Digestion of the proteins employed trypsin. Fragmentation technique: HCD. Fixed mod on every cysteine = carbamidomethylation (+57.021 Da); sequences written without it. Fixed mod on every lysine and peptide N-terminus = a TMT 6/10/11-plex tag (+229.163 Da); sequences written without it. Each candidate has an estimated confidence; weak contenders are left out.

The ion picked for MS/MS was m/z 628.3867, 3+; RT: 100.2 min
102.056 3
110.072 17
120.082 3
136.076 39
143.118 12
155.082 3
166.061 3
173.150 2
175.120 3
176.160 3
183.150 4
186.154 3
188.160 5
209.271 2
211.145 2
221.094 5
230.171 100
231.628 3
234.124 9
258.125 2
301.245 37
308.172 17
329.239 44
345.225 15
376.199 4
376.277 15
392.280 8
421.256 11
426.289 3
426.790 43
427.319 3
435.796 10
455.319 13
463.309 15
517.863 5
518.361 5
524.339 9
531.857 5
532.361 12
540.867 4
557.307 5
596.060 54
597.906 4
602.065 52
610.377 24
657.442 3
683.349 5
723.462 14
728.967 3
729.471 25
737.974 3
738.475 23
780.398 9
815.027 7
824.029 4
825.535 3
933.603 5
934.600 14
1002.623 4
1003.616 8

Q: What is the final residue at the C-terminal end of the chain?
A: Lysine [K].

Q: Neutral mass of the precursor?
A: In daltons, 1882.138, from (m/z − 1.00728) × 3.

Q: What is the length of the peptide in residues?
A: It has 10 residues.

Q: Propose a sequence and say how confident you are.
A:
1. VPKS[+79.9663]PIIFSK (very strong)

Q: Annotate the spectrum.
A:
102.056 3 n/a
110.072 17 n/a
120.082 3 immonium F
136.076 39 n/a
143.118 12 n/a
155.082 3 n/a
166.061 3 n/a
173.150 2 n/a
175.120 3 n/a
176.160 3 n/a
183.150 4 n/a
186.154 3 n/a
188.160 5 n/a
209.271 2 n/a
211.145 2 n/a
221.094 5 n/a
230.171 100 cleaved tag
231.628 3 n/a
234.124 9 n/a
258.125 2 n/a
301.245 37 a1
308.172 17 n/a
329.239 44 b1
345.225 15 n/a
376.199 4 n/a
376.277 15 y1
392.280 8 b3(2+)
421.256 11 n/a
426.289 3 b2
426.790 43 b4-H3PO4(2+)
427.319 3 n/a
435.796 10 n/a
455.319 13 n/a
463.309 15 y2
517.863 5 n/a
518.361 5 n/a
524.339 9 n/a
531.857 5 b6-H3PO4(2+)
532.361 12 n/a
540.867 4 n/a
557.307 5 n/a
596.060 54 n/a
597.906 4 n/a
602.065 52 n/a
610.377 24 y3
657.442 3 n/a
683.349 5 n/a
723.462 14 y4
728.967 3 y9-H3PO4(2+)
729.471 25 n/a
737.974 3 n/a
738.475 23 n/a
780.398 9 n/a
815.027 7 n/a
824.029 4 n/a
825.535 3 n/a
933.603 5 y6
934.600 14 n/a
1002.623 4 y7-H3PO4
1003.616 8 n/a

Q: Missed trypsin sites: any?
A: 1, C-terminal to K3.

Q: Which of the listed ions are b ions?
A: b1, b2 and b3.

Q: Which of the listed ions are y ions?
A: y1, y2, y3, y4 and y6.

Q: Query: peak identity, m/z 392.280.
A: m/z: 392.280 | Ion: b3(2+) | Description: the first 3 residues (VPK), charge 2+